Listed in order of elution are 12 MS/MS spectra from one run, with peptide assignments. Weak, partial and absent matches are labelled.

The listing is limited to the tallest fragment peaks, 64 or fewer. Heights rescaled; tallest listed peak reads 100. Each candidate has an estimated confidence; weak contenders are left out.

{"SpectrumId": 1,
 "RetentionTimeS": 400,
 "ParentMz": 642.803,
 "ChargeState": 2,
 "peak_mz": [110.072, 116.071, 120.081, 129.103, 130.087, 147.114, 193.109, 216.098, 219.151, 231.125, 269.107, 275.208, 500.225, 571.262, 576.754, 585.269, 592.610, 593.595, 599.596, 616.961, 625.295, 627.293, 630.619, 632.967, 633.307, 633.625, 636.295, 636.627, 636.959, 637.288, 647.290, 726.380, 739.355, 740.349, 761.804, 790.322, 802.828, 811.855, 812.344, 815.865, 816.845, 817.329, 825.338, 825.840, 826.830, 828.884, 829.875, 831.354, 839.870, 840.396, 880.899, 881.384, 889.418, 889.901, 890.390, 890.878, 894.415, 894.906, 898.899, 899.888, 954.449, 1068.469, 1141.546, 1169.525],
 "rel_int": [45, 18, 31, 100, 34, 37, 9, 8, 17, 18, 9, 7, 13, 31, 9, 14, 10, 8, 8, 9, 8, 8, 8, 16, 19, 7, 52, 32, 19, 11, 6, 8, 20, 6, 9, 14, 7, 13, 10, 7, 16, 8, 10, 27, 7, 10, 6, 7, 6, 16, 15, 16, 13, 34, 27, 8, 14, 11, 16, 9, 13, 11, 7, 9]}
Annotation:
| m/z | ion |
|---|---|
| 116.071 | y1 |
| 500.225 | b5 |
| 571.262 | b6 |
| 576.754 | b12-NH3++ |
| 585.269 | b12++ |
| 739.355 | b8 |
| 840.396 | b9 |
| 954.449 | b10 |
| 1068.469 | b11 |
| 1141.546 | a12 |
| 1169.525 | b12 |
Assignment: RGGNDAPATNNTP, 0.90
Elemental formula: C50H81N19O21; Bond coverage: 7 of 12; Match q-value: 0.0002; Protein: tRNA pseudouridine synthase B (truB, A0A4P6HK64); Neutral mass: 1283.591 Da

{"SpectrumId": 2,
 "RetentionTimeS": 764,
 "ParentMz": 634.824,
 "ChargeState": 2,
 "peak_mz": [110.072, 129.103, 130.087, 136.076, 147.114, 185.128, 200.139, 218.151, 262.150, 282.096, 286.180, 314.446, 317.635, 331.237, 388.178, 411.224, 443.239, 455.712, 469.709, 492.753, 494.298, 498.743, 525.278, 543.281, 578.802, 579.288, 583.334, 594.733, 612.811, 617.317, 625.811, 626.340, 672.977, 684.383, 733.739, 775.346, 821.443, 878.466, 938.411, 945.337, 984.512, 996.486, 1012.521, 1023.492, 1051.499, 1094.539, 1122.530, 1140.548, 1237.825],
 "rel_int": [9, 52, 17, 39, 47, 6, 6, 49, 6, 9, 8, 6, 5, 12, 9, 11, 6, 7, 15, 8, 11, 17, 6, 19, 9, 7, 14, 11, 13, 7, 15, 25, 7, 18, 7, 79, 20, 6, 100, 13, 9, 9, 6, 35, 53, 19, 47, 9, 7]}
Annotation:
| m/z | ion |
|---|---|
| 129.103 | y1-H2O |
| 130.087 | y1-NH3 |
| 136.076 | Y immonium |
| 147.114 | y1 |
| 185.128 | int LA |
| 200.139 | y2-H2O |
| 218.151 | y2 |
| 331.237 | y3 |
| 388.178 | b7++ |
| 469.709 | b8++ |
| 494.298 | y4 |
| 775.346 | b7 |
| 938.411 | b8 |
| 1051.499 | b9 |
| 1094.539 | a10 |
| 1122.530 | b10 |
Assignment: TREMAGEYLAK, 0.90
Elemental formula: C54H89N15O18S; Bond coverage: 4 of 10; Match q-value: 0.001; Protein: Octaprenyl-diphosphate synthase (C3Y92_04065, A0A4P6HYN6); Neutral mass: 1267.633 Da

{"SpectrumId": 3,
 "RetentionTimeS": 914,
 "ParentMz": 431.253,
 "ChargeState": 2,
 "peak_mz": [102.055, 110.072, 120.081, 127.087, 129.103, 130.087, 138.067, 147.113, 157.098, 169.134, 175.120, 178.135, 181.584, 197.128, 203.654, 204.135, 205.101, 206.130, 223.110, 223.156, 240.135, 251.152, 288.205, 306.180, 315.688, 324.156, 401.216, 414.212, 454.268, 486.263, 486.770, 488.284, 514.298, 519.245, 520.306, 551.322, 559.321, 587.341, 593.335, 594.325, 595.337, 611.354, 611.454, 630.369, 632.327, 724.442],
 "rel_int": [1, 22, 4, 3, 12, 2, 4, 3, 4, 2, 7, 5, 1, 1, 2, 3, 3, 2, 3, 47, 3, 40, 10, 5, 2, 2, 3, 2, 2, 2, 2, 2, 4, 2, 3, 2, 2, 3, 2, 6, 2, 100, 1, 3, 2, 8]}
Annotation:
| m/z | ion |
|---|---|
| 102.055 | E immonium |
| 110.072 | H immonium |
| 175.120 | y1 |
| 223.156 | a2 |
| 251.152 | b2 |
| 288.205 | y2 |
| 306.180 | y5++ |
| 324.156 | int PPE |
| 514.298 | y4 |
| 594.325 | y5-NH3 |
| 611.354 | y5 |
| 724.442 | y6 |
Assignment: HLPPEIR, 0.99
Elemental formula: C39H64N12O10; Bond coverage: 5 of 6; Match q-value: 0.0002; Protein: Fis family transcriptional regulator (C3Y92_08745, A0A4P6HQ31); Neutral mass: 860.491 Da

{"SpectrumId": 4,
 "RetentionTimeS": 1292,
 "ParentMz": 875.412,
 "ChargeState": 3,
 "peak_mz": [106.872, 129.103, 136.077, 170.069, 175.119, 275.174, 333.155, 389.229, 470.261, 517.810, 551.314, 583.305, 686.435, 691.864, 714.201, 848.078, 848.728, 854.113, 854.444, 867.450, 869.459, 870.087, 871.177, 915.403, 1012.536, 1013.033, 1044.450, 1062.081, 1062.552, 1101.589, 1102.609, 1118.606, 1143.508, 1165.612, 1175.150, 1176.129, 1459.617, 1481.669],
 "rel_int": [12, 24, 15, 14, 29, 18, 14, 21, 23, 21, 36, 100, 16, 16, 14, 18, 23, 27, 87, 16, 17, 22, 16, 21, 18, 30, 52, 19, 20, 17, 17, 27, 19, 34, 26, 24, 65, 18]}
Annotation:
| m/z | ion |
|---|---|
| 136.077 | Y immonium |
| 175.119 | y1 |
| 470.261 | y7++ |
| 583.305 | y9++ |
| 915.403 | b7 |
| 1044.450 | b8 |
| 1143.508 | b9 |
| 1165.612 | y9 |
| 1459.617 | b12 |
Assignment: RVDWNDEEVNSDPEYM(ox)KNLVR, 0.90
Elemental formula: C111H170N32O40S; Bond coverage: 6 of 20; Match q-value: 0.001; Protein: Phosphoenolpyruvate synthase (C3Y92_12885, A0A4P6HLI7); Neutral mass: 2623.214 Da

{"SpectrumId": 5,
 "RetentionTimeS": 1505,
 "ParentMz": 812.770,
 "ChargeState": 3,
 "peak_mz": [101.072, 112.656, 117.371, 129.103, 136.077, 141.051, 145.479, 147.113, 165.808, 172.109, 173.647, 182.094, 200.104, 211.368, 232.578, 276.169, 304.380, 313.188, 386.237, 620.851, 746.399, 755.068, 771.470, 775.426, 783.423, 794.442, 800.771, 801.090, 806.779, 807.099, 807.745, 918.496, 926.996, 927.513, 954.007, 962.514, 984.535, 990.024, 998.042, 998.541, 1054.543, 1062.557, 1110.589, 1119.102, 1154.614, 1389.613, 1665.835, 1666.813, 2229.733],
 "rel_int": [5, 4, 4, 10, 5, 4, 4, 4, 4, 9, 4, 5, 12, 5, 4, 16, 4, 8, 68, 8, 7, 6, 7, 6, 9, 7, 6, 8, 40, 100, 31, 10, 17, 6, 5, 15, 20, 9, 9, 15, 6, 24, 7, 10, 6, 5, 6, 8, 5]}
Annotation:
| m/z | ion |
|---|---|
| 101.072 | a1 |
| 172.109 | a2 |
| 182.094 | b2-H2O |
| 200.104 | b2 |
| 313.188 | b3 |
| 386.237 | y6++ |
| 620.851 | y10++ |
| 746.399 | y20+++ |
| 771.470 | y6 |
| 783.423 | y13++ |
| 807.099 | parent-NH3+++ |
| 918.496 | y16-NH3++ |
| 926.996 | y16++ |
| 954.007 | y17-NH3++ |
| 962.514 | y17++ |
| 998.042 | y18++ |
| 998.541 | y18++ 13C |
| 1062.557 | y19++ |
| 1110.589 | y20-NH3++ |
| 1119.102 | y20++ |
| 1154.614 | y21++ |
| 1665.835 | b16 |
Assignment: QAIEAAGMVPVERTPDFRPVPR, 0.90
Elemental formula: C107H174N32O31S; Bond coverage: 9 of 21; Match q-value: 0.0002; Protein: Aminodeoxyfutalosine synthase (mqnE, A0A4V0YR60); Neutral mass: 2435.288 Da

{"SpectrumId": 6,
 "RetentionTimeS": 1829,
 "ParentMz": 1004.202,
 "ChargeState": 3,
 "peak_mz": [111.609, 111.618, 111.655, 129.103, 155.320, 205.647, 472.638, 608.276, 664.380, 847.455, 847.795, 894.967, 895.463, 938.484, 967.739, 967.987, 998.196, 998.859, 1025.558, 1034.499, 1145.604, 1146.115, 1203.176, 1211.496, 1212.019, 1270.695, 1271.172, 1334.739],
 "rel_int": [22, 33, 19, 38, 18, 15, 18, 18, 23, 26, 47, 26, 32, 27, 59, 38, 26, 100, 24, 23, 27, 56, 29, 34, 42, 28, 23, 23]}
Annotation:
| m/z | ion |
|---|---|
| 608.276 | b7 |
| 664.380 | y6 |
| 894.967 | b17++ |
| 895.463 | b17++ 13C |
| 998.196 | parent-H2O+++ |
| 1145.604 | y20++ |
| 1146.115 | y20++ 13C |
| 1270.695 | y22++ |
| 1334.739 | y24++ |
Assignment: AEAAGAHIIQVNNRDLDTLKTDFAVATR, 0.60
Neutral mass: 3009.584 Da

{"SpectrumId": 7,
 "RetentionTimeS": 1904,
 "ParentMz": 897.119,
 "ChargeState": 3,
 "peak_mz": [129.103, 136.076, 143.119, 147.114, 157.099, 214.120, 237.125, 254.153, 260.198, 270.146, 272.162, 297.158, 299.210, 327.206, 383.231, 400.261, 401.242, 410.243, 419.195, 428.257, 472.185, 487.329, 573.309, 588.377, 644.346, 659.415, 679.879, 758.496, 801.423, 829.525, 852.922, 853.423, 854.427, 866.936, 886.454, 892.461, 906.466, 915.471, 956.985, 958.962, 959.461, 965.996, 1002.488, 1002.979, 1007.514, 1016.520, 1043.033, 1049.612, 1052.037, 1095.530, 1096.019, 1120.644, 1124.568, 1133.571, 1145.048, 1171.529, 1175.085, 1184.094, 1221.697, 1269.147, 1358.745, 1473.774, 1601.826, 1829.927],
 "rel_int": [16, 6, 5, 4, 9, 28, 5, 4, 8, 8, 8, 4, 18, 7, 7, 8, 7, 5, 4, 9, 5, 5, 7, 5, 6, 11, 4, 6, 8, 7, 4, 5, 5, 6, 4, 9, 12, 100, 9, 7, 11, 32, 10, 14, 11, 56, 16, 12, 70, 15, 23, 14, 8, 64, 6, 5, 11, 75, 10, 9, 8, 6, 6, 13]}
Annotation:
| m/z | ion |
|---|---|
| 129.103 | y1-H2O |
| 147.114 | y1 |
| 270.146 | b3-H2O |
| 383.231 | b4-H2O |
| 401.242 | b4 |
| 852.922 | y17++ |
| 853.423 | y17++ 13C |
| 854.427 | y8 |
| 958.962 | y19++ |
| 959.461 | y19++ 13C |
| 1002.488 | y20++ |
| 1095.530 | y21++ |
| 1145.048 | y22++ |
Assignment: VTSLVWSPDGRHLAGGSDGGPAFFMK, 0.90
Elemental formula: C121H181N33O35S; Bond coverage: 7 of 25; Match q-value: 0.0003; Protein: WD40 repeat domain-containing protein (C3Y92_08120, A0A4P6HKN5); Neutral mass: 2688.335 Da

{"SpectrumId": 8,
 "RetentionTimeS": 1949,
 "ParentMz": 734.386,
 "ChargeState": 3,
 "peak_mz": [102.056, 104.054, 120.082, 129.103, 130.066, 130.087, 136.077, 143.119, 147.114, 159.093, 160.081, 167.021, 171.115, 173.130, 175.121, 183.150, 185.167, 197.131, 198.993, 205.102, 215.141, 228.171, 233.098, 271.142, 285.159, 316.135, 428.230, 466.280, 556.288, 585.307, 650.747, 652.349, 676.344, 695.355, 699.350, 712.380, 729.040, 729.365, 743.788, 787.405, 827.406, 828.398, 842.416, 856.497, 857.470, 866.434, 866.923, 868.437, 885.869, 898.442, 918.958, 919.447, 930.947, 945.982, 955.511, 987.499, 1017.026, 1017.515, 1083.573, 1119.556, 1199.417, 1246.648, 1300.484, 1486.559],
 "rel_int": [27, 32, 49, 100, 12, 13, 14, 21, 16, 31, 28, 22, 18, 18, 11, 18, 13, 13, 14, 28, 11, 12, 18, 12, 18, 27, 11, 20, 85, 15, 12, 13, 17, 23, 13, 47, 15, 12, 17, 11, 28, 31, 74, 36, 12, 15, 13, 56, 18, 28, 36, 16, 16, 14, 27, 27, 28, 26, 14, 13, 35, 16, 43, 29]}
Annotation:
| m/z | ion |
|---|---|
| 102.056 | E immonium |
| 120.082 | F immonium |
| 136.077 | Y immonium |
| 175.121 | y1 |
| 228.171 | b2 |
| 466.280 | y3 |
| 695.355 | y5 |
| 787.405 | y12++ |
| 842.416 | y6 |
| 856.497 | b8 |
| 866.434 | y14++ |
| 868.437 | b15++ |
| 930.947 | y15++ |
| 955.511 | y7 |
| 987.499 | y16++ |
| 1083.573 | y8 |
| 1246.648 | b11 |
Assignment: KVLEGTIDFDQIFNDKYR, 0.99
Elemental formula: C100H153N25O31; Bond coverage: 11 of 17; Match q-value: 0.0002; Protein: DUF3696 domain-containing protein (C3Y92_05975, A0A4P6HI39); Neutral mass: 2200.136 Da

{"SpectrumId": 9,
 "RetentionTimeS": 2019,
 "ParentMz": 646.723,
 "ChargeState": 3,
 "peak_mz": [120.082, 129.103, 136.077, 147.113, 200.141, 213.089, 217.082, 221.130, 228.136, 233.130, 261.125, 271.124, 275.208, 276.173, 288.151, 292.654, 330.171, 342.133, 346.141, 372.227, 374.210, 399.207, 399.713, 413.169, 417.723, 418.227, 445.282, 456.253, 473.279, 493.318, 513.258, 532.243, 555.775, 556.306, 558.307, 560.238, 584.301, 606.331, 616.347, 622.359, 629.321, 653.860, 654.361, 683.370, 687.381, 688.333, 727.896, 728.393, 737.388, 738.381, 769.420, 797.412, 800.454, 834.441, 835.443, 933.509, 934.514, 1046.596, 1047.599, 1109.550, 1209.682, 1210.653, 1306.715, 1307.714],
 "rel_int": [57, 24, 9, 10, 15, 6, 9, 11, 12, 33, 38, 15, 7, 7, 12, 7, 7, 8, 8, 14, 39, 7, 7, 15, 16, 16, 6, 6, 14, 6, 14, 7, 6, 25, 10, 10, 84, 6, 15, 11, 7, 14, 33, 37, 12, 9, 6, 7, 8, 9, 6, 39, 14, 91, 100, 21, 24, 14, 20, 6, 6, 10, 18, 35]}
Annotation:
| m/z | ion |
|---|---|
| 120.082 | F immonium |
| 129.103 | y1-H2O |
| 147.113 | y1 |
| 372.227 | y3 |
| 616.347 | y5 |
| 687.381 | y6 |
| 800.454 | y7 |
Assignment: KGKPLSELATLLAPFPQK, 0.90
Elemental formula: C91H152N22O24; Bond coverage: 5 of 17; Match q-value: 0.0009; Protein: Phosphoglucosamine mutase (glmM, A0A4P6HRG0); Neutral mass: 1937.147 Da
Likely co-fragmented peptide: MRPAGAVNLDTFPYLVPDEAFKK, charge 4, m/z 645.59; its peaks: y2 275.208, b2 288.151, y4 493.318, b5 513.258, b6 584.301, y5 622.359, b7 683.370, y6 737.388, b8 797.412, y7 834.441, y8 933.509, y9 1046.596, y11 1306.715

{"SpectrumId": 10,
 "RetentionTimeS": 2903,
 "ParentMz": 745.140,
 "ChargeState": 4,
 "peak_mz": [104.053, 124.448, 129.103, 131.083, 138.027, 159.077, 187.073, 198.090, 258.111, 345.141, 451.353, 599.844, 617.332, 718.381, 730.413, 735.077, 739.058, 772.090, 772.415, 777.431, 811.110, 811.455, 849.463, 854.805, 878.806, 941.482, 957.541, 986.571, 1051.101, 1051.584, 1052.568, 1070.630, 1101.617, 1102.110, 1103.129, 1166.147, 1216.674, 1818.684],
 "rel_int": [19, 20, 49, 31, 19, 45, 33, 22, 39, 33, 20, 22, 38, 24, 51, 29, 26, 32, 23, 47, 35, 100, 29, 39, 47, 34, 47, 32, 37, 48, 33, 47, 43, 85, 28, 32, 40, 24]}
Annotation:
| m/z | ion |
|---|---|
| 104.053 | M immonium |
| 131.083 | a2 |
| 159.077 | b2 |
| 198.090 | b3-H2O |
| 258.111 | int GEA |
| 345.141 | b4 |
| 617.332 | y5 |
| 730.413 | y6 |
| 777.431 | y21+++ |
| 811.110 | y22+++ |
| 957.541 | y8 |
| 1070.630 | y9 |
| 1101.617 | y20++ |
| 1102.110 | y20++ 13C |
Assignment: ASGEAMTQTMAAMKEIAGKINIIEEIAR, 0.90
Elemental formula: C125H217N35O42S3; Bond coverage: 9 of 27; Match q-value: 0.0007; Protein: Methyl-accepting chemotaxis protein (C3Y92_00965, A0A4P6HHR0); Neutral mass: 2976.531 Da

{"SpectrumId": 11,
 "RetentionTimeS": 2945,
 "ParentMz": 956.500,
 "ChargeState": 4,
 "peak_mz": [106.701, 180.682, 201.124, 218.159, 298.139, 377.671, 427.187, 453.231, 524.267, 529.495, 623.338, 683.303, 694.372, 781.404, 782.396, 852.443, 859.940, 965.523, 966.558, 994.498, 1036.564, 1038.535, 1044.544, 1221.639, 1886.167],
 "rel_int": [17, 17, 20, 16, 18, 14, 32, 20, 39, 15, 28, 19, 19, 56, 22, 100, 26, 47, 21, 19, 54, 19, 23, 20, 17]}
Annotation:
| m/z | ion |
|---|---|
| 201.124 | int TV |
| 298.139 | int PAE |
| 427.187 | int PAEE |
| 453.231 | y3 |
| 524.267 | y4 |
| 623.338 | y5 |
| 694.372 | y6 |
| 781.404 | y7 |
| 852.443 | y8 |
| 859.940 | b15++ |
| 965.523 | y9 |
| 1036.564 | y10 |
| 1044.544 | b19-NH3++ |
| 1221.639 | y12 |
Assignment: MEYTVNQLSPVKTQVTVSVPAEEANAALASAVAMFR, 0.90
Elemental formula: C167H272N44O54S2; Bond coverage: 10 of 35; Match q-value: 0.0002; Protein: Trigger factor (tig, A0A4P6HLQ3); Neutral mass: 3821.971 Da

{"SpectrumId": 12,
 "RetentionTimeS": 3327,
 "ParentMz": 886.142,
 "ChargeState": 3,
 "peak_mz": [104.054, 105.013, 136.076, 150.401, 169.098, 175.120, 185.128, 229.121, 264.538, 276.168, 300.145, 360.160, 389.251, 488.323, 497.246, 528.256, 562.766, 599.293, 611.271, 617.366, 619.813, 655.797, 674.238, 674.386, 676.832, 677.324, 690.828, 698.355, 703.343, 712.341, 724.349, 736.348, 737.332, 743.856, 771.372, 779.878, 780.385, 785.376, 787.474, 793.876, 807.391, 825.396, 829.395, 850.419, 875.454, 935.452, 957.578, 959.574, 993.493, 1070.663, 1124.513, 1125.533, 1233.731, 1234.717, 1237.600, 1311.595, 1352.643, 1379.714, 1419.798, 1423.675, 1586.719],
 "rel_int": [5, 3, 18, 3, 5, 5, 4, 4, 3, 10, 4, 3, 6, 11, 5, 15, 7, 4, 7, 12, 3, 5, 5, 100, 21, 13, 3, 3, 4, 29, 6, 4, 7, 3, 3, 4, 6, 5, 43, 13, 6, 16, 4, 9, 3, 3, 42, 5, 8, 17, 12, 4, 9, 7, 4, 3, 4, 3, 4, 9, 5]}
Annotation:
| m/z | ion |
|---|---|
| 104.054 | M immonium |
| 136.076 | Y immonium |
| 169.098 | int PA |
| 175.120 | y1 |
| 185.128 | int LA |
| 229.121 | int DI |
| 276.168 | y2 |
| 360.160 | int MLD |
| 389.251 | y3 |
| 488.323 | y4 |
| 497.246 | b10++ |
| 562.766 | b11++ |
| 599.293 | int PAMLDA |
| 611.271 | b6 |
| 617.366 | y5 |
| 674.386 | y6 |
| 676.832 | b13++ |
| 703.343 | b14-H2O++ |
| 712.341 | b14++ |
| 724.349 | b7 |
| 787.474 | y7 |
| 793.876 | b15++ |
| 807.391 | b8-H2O |
| 825.396 | b8 |
| 850.419 | b16++ |
| 957.578 | y9 |
| 993.493 | b10 |
| 1070.663 | y10 |
| 1124.513 | b11 |
| 1233.731 | y11 |
| 1237.600 | b12 |
| 1352.643 | b13 |
| 1419.798 | y13 |
| 1423.675 | b14 |
| 1586.719 | b15 |
Assignment: IGHMGDITPAMLDAYLAVLGEVLTR, 0.99
Elemental formula: C118H194N30O35S2; Bond coverage: 17 of 24; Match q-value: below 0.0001; Protein: Aminotransferase (C3Y92_05375, A0A4P6HHU7); Neutral mass: 2655.404 Da

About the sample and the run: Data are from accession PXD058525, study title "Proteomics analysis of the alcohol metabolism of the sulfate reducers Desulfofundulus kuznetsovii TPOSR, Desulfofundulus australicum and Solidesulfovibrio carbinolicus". The sample: material: cells; genotype: wild type; treatment: electron donor: ethanol; dose: 20 mM; medium: sulfate basal medium with cobalt and vitamin B12; time: mid-exponential phase. The sample was digested using trypsin. Note that the data were acquired on Orbitrap Exploris 480 with HCD fragmentation.